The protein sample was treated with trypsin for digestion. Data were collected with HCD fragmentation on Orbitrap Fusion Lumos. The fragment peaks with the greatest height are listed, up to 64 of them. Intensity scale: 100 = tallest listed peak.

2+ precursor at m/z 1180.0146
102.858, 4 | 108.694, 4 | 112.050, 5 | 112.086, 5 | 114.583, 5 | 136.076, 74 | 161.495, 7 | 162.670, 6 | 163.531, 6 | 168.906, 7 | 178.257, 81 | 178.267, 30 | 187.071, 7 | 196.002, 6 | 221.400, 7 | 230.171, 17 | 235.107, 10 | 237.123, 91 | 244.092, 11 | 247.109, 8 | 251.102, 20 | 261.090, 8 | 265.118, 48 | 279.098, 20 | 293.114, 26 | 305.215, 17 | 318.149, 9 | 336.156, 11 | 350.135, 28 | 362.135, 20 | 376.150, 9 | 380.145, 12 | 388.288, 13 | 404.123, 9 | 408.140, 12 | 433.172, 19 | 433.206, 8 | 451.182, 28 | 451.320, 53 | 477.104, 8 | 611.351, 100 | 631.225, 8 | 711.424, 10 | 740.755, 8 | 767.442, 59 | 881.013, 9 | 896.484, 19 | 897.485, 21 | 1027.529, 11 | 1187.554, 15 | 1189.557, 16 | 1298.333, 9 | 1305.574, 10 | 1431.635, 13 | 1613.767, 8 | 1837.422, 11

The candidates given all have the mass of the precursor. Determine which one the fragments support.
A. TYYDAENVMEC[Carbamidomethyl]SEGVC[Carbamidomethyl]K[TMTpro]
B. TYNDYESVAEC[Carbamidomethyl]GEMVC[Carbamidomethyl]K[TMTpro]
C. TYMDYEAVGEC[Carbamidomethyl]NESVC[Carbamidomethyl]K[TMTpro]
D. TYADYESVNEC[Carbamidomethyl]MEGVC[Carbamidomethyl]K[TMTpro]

Which one? D, TYADYESVNEC[Carbamidomethyl]MEGVC[Carbamidomethyl]K[TMTpro].

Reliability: 99%
Fragment annotation: 451.320 y(1), 611.351 y(2), 767.442 y(4), 896.484 y(5), 1027.529 y(6), 1187.554 y(7), 265.118 b(2), 336.156 b(3), 451.182 b(4), 247.109 b(2)-H2O, 318.149 b(3)-H2O, 433.172 b(4)-H2O, 237.123 a(2), 187.071 internal-AD, 235.107 internal-YA, 244.092 internal-NE, 251.102 internal-DY-CO, 261.090 internal-ME, 279.098 internal-DY, 293.114 internal-YE, 350.135 internal-YAD, 362.135 internal-YES-H2O, 380.145 internal-YES, 404.123 internal-NEC[Carbamidomethyl], 408.140 internal-DYE, 136.076 immonium Y, 305.215 intact tag, 897.485 y(5) M+1